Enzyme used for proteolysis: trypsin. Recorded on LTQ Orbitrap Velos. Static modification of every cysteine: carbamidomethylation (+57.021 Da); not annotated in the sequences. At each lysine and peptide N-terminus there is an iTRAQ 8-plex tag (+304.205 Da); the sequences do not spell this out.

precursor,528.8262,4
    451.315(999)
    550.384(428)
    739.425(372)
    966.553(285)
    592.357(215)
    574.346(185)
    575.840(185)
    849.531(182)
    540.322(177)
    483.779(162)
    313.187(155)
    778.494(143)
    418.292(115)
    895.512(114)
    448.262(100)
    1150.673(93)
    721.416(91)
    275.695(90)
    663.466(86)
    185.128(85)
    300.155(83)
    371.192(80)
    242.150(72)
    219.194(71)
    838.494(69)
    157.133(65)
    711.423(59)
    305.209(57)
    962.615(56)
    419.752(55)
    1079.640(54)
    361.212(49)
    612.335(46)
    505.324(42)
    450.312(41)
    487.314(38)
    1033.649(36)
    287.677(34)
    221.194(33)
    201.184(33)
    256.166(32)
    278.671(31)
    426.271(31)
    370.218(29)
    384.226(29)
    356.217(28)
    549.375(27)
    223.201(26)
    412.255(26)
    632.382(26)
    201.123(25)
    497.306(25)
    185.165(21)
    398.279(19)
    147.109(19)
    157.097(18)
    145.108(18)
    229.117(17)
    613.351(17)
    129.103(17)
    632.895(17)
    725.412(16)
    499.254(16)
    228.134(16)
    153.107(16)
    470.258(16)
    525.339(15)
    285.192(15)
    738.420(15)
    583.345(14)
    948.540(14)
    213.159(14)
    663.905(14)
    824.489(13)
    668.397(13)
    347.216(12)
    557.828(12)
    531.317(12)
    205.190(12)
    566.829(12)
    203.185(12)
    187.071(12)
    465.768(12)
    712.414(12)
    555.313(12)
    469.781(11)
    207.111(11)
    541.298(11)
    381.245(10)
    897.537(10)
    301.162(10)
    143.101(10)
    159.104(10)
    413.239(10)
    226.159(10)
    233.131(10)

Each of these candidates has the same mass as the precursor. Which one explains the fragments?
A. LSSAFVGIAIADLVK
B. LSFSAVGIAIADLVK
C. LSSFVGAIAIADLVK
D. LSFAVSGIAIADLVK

LSSFVGAIAIADLVK, candidate C. Count the b and y ions that match: 15 for A, 15 for B, 18 for C and 14 for D.

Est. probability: 0.99
Interpreted peaks: {"internal VG-CO": 129.10, "internal VG": 157.10, "internal AI-CO": 157.13, "internal AI": 185.13, "internal LV-CO": 185.17, "internal AD": 187.07, "internal DL-CO": 201.12, "internal LV": 213.16, "y1 2+": 226.16, "internal VGA": 228.13, "internal DL": 229.12, "internal GAI": 242.15, "internal AIA": 256.17, "y2 2+": 275.70, "internal IAD": 300.16, "whole tag": 305.21, "internal GAIA": 313.19, "internal AIAD": 371.19, "internal IADL": 413.24, "b1": 418.29, "y1": 451.32, "b2-H2O": 487.31, "b2": 505.32, "y2": 550.38, "b3-H2O": 574.35, "b3": 592.36, "y3": 663.47, "b4-H2O": 721.42, "b4": 739.43, "y4": 778.49, "b5": 838.49, "y5": 849.53, "b6": 895.51, "b7-H2O": 948.54, "y6": 962.62, "b7": 966.55, "y7": 1033.65, "b8": 1079.64, "b9": 1150.67}